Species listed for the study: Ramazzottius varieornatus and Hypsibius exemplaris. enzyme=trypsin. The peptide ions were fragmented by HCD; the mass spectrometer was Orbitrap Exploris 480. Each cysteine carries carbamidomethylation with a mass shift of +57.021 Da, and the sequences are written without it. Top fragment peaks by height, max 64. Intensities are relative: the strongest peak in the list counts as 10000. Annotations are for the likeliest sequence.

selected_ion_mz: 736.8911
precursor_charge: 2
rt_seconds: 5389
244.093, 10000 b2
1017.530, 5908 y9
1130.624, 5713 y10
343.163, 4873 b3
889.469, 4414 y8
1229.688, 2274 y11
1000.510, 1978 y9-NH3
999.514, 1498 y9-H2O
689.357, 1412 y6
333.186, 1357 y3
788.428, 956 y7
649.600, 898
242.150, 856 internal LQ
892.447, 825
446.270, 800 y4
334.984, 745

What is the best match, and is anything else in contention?
DQVLQTVNELASR
Probability correct: 99%

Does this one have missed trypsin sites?
Missed cleavages: none.